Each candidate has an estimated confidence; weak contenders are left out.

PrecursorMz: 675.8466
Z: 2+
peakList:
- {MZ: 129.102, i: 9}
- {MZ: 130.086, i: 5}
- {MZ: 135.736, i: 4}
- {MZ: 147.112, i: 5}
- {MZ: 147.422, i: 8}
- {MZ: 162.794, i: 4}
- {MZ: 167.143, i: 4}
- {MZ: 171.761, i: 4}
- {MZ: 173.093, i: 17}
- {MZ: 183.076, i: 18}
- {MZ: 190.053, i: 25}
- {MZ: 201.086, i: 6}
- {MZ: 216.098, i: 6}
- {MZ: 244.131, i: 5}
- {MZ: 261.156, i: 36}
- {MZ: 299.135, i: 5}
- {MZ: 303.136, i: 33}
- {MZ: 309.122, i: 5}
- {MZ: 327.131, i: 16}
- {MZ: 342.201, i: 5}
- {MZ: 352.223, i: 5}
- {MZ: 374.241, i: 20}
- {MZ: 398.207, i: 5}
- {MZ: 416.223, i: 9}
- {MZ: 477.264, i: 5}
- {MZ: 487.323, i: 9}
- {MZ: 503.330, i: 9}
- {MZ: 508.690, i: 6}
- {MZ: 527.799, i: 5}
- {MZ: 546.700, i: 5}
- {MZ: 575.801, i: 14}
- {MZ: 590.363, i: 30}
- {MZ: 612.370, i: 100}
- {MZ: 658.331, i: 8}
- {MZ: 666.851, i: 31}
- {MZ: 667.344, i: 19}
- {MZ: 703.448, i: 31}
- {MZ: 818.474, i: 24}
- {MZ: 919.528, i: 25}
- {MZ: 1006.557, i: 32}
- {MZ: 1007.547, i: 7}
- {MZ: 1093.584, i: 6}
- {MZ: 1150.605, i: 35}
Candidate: EAGSSTDLSSLRK
Confidence in the match: very high, 99%
Mods: none; Elemental formula: C54H95N17O23; Monoisotopic mass: 1349.6787 Da; Error: -0.0 ppm; Intensity explained: 52%; Protein: Hsp90 co-chaperone Cdc37 (LOC113499391, A0A7E5W5A9); Organism: Trichoplusia ni; Precursor neutral mass: 1349.679 Da; Stretches of unproven order: E1-A2, S10-R12
Labelled peaks:
y1-H2O: 129.102
y1-NH3: 130.086
y1: 147.112
a2: 173.093
b2-H2O: 183.076
b2: 201.086
int. AGS: 216.098
b4-H2O: 327.131
y6²⁺: 352.223
y4: 503.330
y11²⁺: 575.801
y5: 590.363
parent-H2O²⁺: 666.851
parent-NH3²⁺: 667.344
y6: 703.448
y7: 818.474
y8: 919.528
y9: 1006.557
y10: 1093.584
y11: 1150.605

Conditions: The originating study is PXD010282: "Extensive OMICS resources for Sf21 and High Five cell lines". Species listed for the study: Spodoptera frugiperda and Trichoplusia ni. Recorded for this sample: strain: High Five; material: cells; extract: tryptic peptides, high pH reversed-phase prefractionated; method: MaxQuant Andromeda peak list, HCD FTMS. Protein cleavage by trypsin. Where isotope peaks gave a fragment's charge, it was converted to its singly charged m/z.